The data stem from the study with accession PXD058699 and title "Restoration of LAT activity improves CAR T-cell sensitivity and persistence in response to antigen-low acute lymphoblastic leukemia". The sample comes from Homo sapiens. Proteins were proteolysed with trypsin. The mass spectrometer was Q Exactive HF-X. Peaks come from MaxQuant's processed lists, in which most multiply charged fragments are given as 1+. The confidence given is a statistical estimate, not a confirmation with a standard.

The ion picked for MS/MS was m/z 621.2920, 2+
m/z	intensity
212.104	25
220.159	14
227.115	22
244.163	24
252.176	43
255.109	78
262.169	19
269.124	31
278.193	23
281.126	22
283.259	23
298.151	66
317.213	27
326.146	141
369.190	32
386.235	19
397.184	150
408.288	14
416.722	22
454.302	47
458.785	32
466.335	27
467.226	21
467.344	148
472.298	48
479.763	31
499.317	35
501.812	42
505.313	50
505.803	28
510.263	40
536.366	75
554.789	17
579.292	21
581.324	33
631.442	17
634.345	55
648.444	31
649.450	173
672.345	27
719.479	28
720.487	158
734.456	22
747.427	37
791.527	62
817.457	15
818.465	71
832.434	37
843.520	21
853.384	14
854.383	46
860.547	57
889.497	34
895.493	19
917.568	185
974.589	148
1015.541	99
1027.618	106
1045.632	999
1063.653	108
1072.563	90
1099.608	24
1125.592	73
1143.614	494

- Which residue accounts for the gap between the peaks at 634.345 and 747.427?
  The match is leucine or isoleucine (L/I): gap 113.082, residue mass 113.084.

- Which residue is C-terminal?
  K, that is, lysine.

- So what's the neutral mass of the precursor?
  Taking the proton mass 1.00728 off the m/z and then multiplying by 2 gives 1240.569 Da.

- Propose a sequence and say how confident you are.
  AGGS(ph)AALS(ph)PSK(+4)K(+4), secure

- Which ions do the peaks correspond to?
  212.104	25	?
220.159	14	?
227.115	22	?
244.163	24	?
252.176	43	?
255.109	78	b4-H3PO4
262.169	19	?
269.124	31	?
278.193	23	?
281.126	22	?
283.259	23	y2
298.151	66	?
317.213	27	internal-PSK(+4)
326.146	141	b5-H3PO4
369.190	32	?
386.235	19	?
397.184	150	b6-H3PO4
408.288	14	?
416.722	22	?
454.302	47	?
458.785	32	?
466.335	27	?
467.226	21	?
467.344	148	y4
472.298	48	?
479.763	31	y9-H3PO4(2+)
499.317	35	?
501.812	42	?
505.313	50	?
505.803	28	?
510.263	40	b7-H3PO4
536.366	75	y5-H3PO4
554.789	17	?
579.292	21	?
581.324	33	?
631.442	17	?
634.345	55	y5
648.444	31	?
649.450	173	y6-H3PO4
672.345	27	?
719.479	28	?
720.487	158	y7-H3PO4
734.456	22	?
747.427	37	y6
791.527	62	y8-H3PO4
817.457	15	?
818.465	71	y7
832.434	37	?
843.520	21	?
853.384	14	?
854.383	46	?
860.547	57	?
889.497	34	y8
895.493	19	?
917.568	185	?
974.589	148	?
1015.541	99	y10-H3PO4
1027.618	106	?
1045.632	999	?
1063.653	108	?
1072.563	90	y11-H3PO4
1099.608	24	?
1125.592	73	?
1143.614	494	?

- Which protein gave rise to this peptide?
  Histone H1.10 (H1-10, Q92522), residues 24 to 35.

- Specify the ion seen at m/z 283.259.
  m/z 283.259 is due to y2, that is, the last 2 residues (KK), charge 1+.

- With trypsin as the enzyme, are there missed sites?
  No missed sites.